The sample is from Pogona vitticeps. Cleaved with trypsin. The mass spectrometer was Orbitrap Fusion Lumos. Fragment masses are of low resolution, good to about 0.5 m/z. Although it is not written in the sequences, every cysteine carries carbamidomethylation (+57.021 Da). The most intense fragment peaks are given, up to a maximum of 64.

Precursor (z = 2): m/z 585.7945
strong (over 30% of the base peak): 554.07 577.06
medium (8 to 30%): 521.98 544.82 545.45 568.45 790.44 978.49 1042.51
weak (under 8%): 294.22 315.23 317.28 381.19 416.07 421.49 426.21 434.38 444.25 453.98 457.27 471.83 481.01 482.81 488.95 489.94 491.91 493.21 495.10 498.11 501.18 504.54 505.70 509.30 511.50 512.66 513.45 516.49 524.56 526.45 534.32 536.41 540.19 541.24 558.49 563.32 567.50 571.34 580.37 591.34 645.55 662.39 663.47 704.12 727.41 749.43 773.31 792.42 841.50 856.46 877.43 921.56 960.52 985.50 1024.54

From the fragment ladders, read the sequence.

In neutral form, the 2+ precursor at m/z 585.7945 has a mass of 1169.574 Da.

Stepping through the y ions from the C-terminus, beginning from water plus a proton (19.018):
y2 294.22: +275.20 = a gap consistent with C(+57.02) + D, or F + K/Q, or K/Q + M(+15.99)
y3 381.19: +86.97 = S
y4 509.30: +128.11 = K/Q
y5 580.37: +71.07 = A
y6 727.41: +147.04 = F
y7 856.46: +129.05 = E
y8 985.50: +129.04 = E
y9 1042.51: +57.01 = G
Last y ion to whole peptide (MH+): 128.07 = K/Q

b series | from N-terminus | start H+ (1.007):
b? 315.23: +314.22 = a gap consistent with K/Q + W
b? 444.25: +129.02 = E
b? 591.34: +147.09 = F
b? 662.39: +71.05 = A
b? 790.44: +128.05 = K/Q
b? 877.43: +86.99 = S
From the end of the b ladder to the whole peptide (MH+, less water): 275.14 = a gap consistent with C(+57.02) + D, or F + K/Q, or K/Q + M(+15.99)

That gives (K/Q)GEEFA(K/Q)S[gap 275.20]; these steps do not settle the rest.

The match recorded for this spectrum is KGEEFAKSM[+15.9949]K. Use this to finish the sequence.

275.20: M[+15.9949]K, 275.130 by calculation
Total: 1169.575 Da calculated, 1169.574 Da from the precursor.

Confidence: 99%
Fragment ions:
ion	m/z
y2	294.22
b3	315.23
y3	381.19
b4	444.25
y4	509.30
y9²⁺	521.98
prec-H2O²⁺	577.06
y5	580.37
b5	591.34
b6	662.39
b6 isotope	663.47
y6	727.41
b7	790.44
y7	856.46
b8	877.43
y8	985.50
y9	1042.51